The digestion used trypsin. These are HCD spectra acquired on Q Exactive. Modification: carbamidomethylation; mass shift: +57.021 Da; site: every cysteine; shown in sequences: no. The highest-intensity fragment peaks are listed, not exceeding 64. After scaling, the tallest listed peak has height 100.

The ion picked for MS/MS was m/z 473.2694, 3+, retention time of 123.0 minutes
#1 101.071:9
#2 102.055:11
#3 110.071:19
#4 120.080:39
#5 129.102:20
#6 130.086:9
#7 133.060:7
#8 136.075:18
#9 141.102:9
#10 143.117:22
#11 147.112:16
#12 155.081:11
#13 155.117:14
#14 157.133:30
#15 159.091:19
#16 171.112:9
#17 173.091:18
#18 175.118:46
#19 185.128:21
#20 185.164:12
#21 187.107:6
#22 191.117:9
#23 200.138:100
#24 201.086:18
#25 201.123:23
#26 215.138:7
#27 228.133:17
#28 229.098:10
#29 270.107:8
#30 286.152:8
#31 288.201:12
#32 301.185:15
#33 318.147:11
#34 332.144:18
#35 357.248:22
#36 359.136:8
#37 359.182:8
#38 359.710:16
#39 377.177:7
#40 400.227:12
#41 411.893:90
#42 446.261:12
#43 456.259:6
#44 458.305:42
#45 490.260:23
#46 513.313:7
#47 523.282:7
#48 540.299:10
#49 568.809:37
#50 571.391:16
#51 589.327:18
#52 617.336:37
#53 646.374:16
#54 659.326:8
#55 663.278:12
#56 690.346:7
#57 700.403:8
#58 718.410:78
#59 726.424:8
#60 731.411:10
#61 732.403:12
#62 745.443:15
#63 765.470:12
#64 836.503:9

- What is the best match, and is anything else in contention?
  LAPGDQAGHIGILR
Confidence: very strong

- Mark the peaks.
  immonium Q	101.071
immonium H	110.071
a_2	157.133
y_1	175.118
b_2	185.128
internal PGD	270.107
y_2	288.201
y_12^3	411.893
y_4	458.305
y_10^2	540.299
y_11^2	568.809
y_5	571.391
y_12^2	617.336
y_7	765.470
y_8	836.503
Probably mixed in: GDWVISDR (2+, m/z 474.23): b_3 359.136, y_3 377.177, y_4 490.260, y_5 589.327